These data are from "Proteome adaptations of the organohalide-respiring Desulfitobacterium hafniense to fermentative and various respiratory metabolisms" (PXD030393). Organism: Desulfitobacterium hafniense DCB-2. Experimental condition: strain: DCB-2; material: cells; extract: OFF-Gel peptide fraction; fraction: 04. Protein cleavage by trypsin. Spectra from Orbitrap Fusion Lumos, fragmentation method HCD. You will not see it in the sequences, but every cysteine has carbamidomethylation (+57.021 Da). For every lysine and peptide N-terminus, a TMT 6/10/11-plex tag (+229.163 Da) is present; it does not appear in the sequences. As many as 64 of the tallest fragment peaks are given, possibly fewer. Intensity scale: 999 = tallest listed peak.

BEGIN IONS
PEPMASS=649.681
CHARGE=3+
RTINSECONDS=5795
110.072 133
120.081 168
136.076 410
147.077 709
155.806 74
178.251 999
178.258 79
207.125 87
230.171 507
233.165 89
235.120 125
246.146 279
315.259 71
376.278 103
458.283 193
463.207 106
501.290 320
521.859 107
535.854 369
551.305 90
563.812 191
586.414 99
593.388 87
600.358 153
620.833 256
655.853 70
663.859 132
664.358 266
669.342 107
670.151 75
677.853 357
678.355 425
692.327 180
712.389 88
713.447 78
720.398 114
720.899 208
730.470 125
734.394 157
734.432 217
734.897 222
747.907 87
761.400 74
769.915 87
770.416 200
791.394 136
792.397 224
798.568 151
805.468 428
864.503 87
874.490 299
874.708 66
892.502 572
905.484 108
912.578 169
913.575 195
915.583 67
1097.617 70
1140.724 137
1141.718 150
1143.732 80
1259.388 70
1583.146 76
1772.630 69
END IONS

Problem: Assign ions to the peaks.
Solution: Imm-H = 110.072, Imm-Y = 136.076, y1+ = 147.077, whole tag = 230.171, y2+ = 246.146, a1+ = 315.259, b2+ = 458.283, internal PHNN = 463.207, b8++ = 563.812, b9++ = 620.833, b10-NH3++ = 669.342, b10++ = 677.853, b10++ M+1 = 678.355, b11++ = 734.394, b4+ = 734.432, b11++ M+1 = 734.897, b12-NH3++ = 761.400, b12++ = 769.915, b5+ = 805.468, a6+ = 864.503, b6-H2O+ = 874.490, b6+ = 892.502

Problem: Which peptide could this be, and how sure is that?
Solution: LDYLASPHNNLAYVQ (99%)

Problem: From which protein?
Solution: NADH-quinone oxidoreductase subunit D (nuoD, Q24UB8), residues 71 to 85.

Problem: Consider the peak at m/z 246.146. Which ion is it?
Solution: m/z 246.146 is due to y2+, that is, the last 2 residues (VQ), charge 1+.